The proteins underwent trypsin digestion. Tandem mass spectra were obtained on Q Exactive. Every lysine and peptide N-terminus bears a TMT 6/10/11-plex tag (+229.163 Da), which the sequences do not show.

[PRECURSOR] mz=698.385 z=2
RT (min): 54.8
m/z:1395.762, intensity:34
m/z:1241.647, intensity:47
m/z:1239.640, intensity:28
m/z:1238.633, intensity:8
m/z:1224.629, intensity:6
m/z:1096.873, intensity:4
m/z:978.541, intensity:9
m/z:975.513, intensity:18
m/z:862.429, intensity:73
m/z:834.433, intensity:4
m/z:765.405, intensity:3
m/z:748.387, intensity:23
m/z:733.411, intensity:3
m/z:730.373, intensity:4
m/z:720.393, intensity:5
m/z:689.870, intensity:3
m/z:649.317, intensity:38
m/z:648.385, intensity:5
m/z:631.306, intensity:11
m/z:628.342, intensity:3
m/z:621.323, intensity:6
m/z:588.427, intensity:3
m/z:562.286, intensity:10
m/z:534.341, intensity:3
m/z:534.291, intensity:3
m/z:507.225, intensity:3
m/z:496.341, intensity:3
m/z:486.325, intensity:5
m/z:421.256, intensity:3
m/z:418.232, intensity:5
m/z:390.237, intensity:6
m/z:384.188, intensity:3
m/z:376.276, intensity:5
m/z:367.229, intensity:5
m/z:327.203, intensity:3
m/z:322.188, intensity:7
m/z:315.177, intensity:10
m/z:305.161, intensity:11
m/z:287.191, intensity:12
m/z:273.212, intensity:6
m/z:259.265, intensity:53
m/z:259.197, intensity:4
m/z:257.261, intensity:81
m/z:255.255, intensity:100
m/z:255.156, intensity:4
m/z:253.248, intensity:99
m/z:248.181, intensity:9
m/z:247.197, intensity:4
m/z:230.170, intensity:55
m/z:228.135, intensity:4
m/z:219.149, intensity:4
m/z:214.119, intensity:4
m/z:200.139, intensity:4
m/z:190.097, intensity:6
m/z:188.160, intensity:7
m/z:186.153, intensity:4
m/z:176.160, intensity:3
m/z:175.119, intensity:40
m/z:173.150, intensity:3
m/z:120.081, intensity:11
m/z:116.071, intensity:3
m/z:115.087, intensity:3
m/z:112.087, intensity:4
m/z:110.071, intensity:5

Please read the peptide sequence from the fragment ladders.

Precursor record: m/z 698.385 | charge 2+ | neutral mass 1394.755 Da.

In the y series, reading runs from the C-terminus and begins at water plus a proton (19.018):
y1 175.119: +156.101 = R
y2 322.188: +147.069 = F
y3 421.256: +99.068 = V
y4 534.341: +113.085 = L/I
y5 648.385: +114.044 = N
y ion 978.541: +330.156 = residues not identified by this step
What is left from the last y ion to MH+: 417.22 = possibly G + M, after taking off the terminal +229.16

b series (read from the N-terminus; start 1.007, a proton):
b1 287.191: +286.184 = G with the terminal +229.16
b2 418.232: +131.041 = M
b4 562.286: +144.054 = possibly G + S
b5 649.317: +87.031 = S
b6 748.387: +99.070 = V
b7 862.429: +114.042 = N
b8 975.513: +113.084 = L/I
Last b -> MH+ - H2O (whole peptide): 402.24 = residues not identified by this step

Reading, N- to C-terminus: GM(144.054 Da)SVNLVFR (unresolved stretches are given as masses). L stands for leucine or isoleucine, which have the same mass.

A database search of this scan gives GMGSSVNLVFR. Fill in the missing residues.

GS accounts for the 144.054 gap (calc. 144.053).
The whole peptide comes to 1394.754 Da, against 1394.755 measured.

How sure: high
Identified fragments: imm R-NH3 = 112.087; imm F = 120.081; y1 = 175.119; whole tag = 230.170; a1 = 259.197; b1 = 287.191; y2-NH3 = 305.161; y2 = 322.188; internal-VNL = 327.203; a2 = 390.237; b2 = 418.232; y3 = 421.256; a4 = 534.291; y4 = 534.341; b4 = 562.286; a5 = 621.323; b5-H2O = 631.306; y5 = 648.385; b5 = 649.317; prec-NH3²⁺ = 689.870; a6 = 720.393; b6-H2O = 730.373; b6 = 748.387; a7 = 834.433; b7 = 862.429; b8 = 975.513; y9 = 978.541; prec = 1395.762